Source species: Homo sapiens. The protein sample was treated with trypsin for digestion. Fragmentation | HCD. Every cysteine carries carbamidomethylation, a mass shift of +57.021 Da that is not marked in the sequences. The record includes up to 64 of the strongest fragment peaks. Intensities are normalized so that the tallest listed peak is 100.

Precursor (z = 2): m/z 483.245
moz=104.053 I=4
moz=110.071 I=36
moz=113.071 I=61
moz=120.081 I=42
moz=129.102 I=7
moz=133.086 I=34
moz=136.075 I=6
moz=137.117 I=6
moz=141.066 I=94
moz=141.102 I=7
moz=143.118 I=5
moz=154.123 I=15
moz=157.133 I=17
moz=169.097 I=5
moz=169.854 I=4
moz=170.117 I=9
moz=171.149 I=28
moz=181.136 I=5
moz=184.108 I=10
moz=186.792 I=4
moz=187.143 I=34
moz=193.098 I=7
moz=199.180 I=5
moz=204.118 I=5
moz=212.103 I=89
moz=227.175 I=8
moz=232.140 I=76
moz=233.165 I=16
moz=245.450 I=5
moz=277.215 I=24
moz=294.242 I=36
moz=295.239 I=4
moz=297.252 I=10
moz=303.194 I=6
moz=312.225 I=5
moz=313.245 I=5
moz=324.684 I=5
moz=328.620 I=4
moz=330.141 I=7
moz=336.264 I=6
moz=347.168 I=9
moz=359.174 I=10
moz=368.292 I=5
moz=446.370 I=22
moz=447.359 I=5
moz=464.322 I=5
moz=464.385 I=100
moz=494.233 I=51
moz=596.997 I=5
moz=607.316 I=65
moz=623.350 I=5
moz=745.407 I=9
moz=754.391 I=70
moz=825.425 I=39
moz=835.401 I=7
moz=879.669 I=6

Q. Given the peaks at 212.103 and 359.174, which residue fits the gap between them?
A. With a residue mass of 147.068, phenylalanine (F) matches the gap of 147.071.

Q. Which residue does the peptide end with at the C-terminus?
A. It is arginine (R).

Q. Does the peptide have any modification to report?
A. Yes, this peptide carries carbamylation on the N-terminus.

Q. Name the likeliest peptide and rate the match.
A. [Carbamyl]-PAFIFDGR (0.99)

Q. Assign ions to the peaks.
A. {"113.071": "a_1", "120.081": "imm. F", "141.066": "b_1", "184.108": "a_2", "212.103": "b_2", "232.140": "y_2", "330.141": "y_3-NH3", "347.168": "y_3", "359.174": "b_3", "494.233": "y_4", "607.316": "y_5", "754.391": "y_6", "825.425": "y_7"}

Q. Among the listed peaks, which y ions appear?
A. y2, y3, y4, y5, y6 and y7.

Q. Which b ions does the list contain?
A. b1, b2 and b3.